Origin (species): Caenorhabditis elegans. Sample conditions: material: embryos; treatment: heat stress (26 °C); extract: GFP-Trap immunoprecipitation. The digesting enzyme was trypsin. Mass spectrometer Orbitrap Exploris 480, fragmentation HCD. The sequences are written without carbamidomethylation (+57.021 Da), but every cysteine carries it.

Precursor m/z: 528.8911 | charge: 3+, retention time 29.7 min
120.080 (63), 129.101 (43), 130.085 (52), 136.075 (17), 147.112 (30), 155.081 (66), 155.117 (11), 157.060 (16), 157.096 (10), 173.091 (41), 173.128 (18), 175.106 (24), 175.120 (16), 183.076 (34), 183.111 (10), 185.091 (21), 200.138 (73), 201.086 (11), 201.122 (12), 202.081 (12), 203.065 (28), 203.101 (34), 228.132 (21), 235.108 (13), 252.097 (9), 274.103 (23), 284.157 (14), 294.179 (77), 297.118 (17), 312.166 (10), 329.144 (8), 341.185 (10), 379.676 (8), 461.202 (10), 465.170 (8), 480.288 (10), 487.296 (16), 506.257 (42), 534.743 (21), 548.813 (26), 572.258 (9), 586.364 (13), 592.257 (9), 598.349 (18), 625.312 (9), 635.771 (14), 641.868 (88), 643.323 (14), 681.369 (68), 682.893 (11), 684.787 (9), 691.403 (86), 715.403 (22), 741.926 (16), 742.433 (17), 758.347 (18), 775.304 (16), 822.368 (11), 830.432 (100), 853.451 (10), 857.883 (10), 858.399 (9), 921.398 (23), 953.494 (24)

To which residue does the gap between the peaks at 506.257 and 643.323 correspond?
A difference of 137.066 is observed; it matches histidine (H), residue mass 137.059.

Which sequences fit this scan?
EANSDFYDHPDFK
Posterior probability: 0.99
Close rivals: none

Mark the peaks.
{"147.112": "y(1)+", "294.179": "y(2)+", "506.257": "y(4)+", "643.323": "y(5)+", "758.347": "y(6)+", "379.676": "y(6)++", "921.398": "y(7)+", "461.202": "y(7)++", "534.743": "y(8)++", "592.257": "y(9)++", "635.771": "y(10)++", "201.086": "b(2)+", "129.101": "y(1)-H2O+", "130.085": "y(1)-NH3+", "625.312": "y(5)-H2O+", "183.076": "b(2)-H2O+", "297.118": "b(3)-H2O+", "173.091": "a(2)+", "465.170": "int. DHPD", "120.080": "immonium F", "136.075": "immonium Y"}

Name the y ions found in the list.
y1, y2, y4, y5, y6, y7, y8, y9 and y10.

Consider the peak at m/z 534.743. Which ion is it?
The ion y(8)++ accounts for m/z 534.743: the last 8 residues (FYDHPDFK), charge 2+.

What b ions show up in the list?
b2.